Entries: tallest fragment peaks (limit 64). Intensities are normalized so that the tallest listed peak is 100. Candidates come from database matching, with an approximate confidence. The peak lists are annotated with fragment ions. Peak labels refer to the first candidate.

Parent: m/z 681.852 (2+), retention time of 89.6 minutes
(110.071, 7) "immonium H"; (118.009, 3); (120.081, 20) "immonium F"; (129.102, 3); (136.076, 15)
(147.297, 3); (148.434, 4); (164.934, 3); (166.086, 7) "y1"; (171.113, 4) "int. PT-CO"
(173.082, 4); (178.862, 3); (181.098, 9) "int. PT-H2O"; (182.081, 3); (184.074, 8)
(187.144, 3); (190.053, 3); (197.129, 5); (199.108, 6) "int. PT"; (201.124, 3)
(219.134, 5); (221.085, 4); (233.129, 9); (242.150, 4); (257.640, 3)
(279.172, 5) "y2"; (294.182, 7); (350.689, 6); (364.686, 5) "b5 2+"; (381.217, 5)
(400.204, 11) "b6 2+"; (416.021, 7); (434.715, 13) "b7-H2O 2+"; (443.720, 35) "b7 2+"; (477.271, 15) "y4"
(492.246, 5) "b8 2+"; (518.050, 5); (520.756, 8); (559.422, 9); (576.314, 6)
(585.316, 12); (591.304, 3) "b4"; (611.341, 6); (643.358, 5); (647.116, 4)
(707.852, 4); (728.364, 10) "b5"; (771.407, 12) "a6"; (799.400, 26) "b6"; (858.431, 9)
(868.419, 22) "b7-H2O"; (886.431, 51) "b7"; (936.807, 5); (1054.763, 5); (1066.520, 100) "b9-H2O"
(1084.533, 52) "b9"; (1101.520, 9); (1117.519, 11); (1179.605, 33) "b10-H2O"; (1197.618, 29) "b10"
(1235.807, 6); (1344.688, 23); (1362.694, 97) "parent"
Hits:
#1 RWFTHASPTLF (very high)
Formula: C66H91N17O15
Intensity explained: 71%
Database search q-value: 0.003
Source protein: Ribonucleoside-diphosphate reductase large subunit (RRM1, P23921)
Residues the ladder does not order: R1-T4

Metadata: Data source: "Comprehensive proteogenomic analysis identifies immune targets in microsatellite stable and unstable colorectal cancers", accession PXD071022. Sample origin: Homo sapiens. No protease digestion was performed before the peptides were measured. The instrument was Orbitrap Ascend.